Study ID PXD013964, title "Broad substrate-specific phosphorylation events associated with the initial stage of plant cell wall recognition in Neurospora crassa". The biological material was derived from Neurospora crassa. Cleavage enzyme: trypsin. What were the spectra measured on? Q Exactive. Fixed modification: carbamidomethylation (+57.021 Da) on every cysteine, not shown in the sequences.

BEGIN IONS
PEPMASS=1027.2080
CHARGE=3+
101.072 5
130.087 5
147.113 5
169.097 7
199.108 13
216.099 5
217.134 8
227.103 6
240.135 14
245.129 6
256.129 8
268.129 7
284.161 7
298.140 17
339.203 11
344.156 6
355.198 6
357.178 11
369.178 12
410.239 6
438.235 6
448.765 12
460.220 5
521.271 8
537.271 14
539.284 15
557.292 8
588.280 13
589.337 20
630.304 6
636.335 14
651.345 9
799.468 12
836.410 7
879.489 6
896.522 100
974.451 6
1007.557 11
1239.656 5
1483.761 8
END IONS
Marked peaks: 101.072 -> Imm-Q, 130.087 -> y1-NH3+, 147.113 -> y1+, 169.097 -> internal AP, 199.108 -> internal TP, 216.099 -> internal SQ, 217.134 -> internal PF-CO, 227.103 -> internal PE, 240.135 -> internal APA, 245.129 -> internal PF, 284.161 -> b3-H2O+, 298.140 -> internal PEA, 339.203 -> internal PAAV, 344.156 -> internal SQQ, 355.198 -> b4-H2O+, 369.178 -> internal EAPA, 448.765 -> y8++, 460.220 -> internal PFSQ, 537.271 -> internal PEAPAA, 557.292 -> b6-H2O+, 588.280 -> internal PFSQQ, 589.337 -> y5+, 651.345 -> internal PPISQQ, 799.468 -> y7+, 879.489 -> y8-NH3+, 896.522 -> y8+, 1007.557 -> y9-NH3+
Proposed sequence: VTTATTPEAPAAVPTSTPFSQQPPISQQVK, weak, 60%
Observed mass: 3078.602 Da